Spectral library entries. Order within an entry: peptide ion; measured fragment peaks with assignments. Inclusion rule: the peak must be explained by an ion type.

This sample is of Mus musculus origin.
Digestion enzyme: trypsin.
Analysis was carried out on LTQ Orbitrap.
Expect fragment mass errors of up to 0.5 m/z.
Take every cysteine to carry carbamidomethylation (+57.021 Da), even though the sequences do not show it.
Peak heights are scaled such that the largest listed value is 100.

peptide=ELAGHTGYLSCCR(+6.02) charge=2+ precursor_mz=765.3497
490.19 6 b(5)-H2O
508.17 3 b(5)
588.30 8 y(4)
591.33 4 b(6)-H2O
644.37 10 y(11) 2+
701.29 9 y(5)
756.28 100 precursor-H2O 2+
829.24 3 b(8)
921.41 18 y(7)
942.46 3 b(9)
1022.39 19 y(8)
1216.52 3 y(10)
Confidence in the match: 99%

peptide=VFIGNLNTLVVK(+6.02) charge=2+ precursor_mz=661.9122
219.23 9 a(2)
247.15 20 b(2)
252.32 6 y(2)
351.33 9 y(3)
360.12 6 b(3)
389.25 4 a(4)
464.39 6 y(4)
514.27 14 b(5)-NH3
529.96 10 y(10)-H2O 2+
531.31 7 b(5)
538.85 100 y(10) 2+
565.49 6 y(5)
612.36 11 y(11) 2+
627.28 16 b(6)-NH3
644.22 27 b(6)
652.95 31 precursor-H2O 2+
679.63 22 y(6)
906.82 18 y(8)
954.64 4 b(9)-H2O
955.49 7 b(9)-NH3
963.63 78 y(9)
972.34 9 b(9)
1071.47 13 b(10)
1076.76 54 y(10)
1153.56 7 b(11)-NH3
1170.53 12 b(11)
Confidence in the match: 99%